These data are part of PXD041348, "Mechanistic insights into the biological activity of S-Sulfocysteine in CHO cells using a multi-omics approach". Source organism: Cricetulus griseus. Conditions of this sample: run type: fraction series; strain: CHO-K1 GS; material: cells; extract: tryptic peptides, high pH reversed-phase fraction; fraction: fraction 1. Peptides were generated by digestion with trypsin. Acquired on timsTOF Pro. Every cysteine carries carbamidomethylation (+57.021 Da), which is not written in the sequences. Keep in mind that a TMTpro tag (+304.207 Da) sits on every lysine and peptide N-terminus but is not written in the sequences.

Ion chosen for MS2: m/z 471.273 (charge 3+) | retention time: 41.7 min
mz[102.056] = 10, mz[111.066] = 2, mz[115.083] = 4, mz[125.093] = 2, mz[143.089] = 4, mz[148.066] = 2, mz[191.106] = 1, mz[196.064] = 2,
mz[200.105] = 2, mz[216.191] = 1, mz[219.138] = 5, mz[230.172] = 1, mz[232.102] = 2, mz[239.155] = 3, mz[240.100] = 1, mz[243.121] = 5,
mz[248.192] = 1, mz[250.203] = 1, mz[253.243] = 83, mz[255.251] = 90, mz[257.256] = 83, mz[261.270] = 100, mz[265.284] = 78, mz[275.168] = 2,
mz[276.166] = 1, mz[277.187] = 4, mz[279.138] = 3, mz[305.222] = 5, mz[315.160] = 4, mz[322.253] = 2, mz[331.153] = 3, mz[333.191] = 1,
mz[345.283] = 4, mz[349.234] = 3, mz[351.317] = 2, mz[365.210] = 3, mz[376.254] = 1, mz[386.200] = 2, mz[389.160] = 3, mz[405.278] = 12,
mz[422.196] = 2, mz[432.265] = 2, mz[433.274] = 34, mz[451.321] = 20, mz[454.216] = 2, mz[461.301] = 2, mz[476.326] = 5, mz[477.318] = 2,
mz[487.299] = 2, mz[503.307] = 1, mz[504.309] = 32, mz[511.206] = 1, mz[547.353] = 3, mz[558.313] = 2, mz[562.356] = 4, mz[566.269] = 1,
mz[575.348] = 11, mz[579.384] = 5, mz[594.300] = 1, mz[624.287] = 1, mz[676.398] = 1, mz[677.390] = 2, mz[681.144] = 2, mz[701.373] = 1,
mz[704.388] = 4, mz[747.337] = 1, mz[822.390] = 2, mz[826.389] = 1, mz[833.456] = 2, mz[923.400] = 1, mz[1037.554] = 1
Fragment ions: 433.274 -> b1, 504.309 -> b2, 451.321 -> y1, 405.278 -> a1, 575.348 -> b3, 102.056 -> E immonium, 579.384 -> y2, 704.388 -> b4, 562.356 -> y2-NH3, 547.353 -> a3, 558.313 -> b3-NH3, 676.398 -> a4
Best match: QAAEEQK (secure, 98%)
Mods: only the fixed ones; Chemical formula: C48[13C]14H104N12[15N]4O20; Theoretical neutral mass: 1410.7964 Da; Bond coverage: 6 of 6; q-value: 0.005; Order taken from the database: none